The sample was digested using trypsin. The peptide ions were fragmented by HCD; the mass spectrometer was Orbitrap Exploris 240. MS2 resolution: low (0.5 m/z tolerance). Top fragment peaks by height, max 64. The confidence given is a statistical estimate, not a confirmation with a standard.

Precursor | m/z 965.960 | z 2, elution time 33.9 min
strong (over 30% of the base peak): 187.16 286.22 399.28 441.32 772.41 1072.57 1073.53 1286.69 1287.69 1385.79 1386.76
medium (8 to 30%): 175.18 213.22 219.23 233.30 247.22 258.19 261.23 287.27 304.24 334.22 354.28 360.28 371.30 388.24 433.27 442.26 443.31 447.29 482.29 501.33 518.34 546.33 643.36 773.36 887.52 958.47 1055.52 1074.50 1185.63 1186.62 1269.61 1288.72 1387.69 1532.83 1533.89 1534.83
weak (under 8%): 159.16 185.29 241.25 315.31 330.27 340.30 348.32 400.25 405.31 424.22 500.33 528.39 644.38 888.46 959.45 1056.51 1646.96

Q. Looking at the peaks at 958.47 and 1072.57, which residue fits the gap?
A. The two peaks differ by 114.10; this matches asparagine (N), residue mass 114.04.

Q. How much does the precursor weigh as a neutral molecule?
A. Multiplying (m/z − 1.00728) by 2 gives a neutral mass of 1929.905 Da.

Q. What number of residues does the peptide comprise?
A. Residues: 17.

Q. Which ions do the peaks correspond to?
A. y1 +R = 175.18 | y2 +E = 304.24 | y3 +H = 441.32 | y5 +SD = 643.36 | y6 +E = 772.41 | y7 +D = 887.52 | y8 +A = 958.47 | y9 +N = 1072.57 | y10 +I = 1185.63 | y11 +T = 1286.69 | y12 +V = 1385.79 | y13 +F = 1532.83 | b2 +GE = 187.16 | b3 +V = 286.22 | b4 +L = 399.28 | b5 +F = 546.33 | y3-NH3 = 424.22 | y9-NH3 = 1055.52 | y11-NH3 = 1269.61 | b5-H2O = 528.39 | a2 = 159.16 | a3 = 258.19 | a4 = 371.30 | a5 = 518.34 | b4 13C = 400.25 | y3 13C = 442.26 | y5 13C = 644.38 | y6 13C = 773.36 | y7 13C = 888.46 | y8 13C = 959.45 | y9-NH3 13C = 1056.51 | y9 13C = 1073.53 | y10 13C = 1186.62 | y11 13C = 1287.69 | y12 13C = 1386.76

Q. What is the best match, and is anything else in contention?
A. GEVLFVTINADESDHER [near certain]

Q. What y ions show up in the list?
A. y1, y2, y3, y5, y6, y7, y8, y9, y10, y11, y12 and y13.

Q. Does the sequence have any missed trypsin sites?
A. No.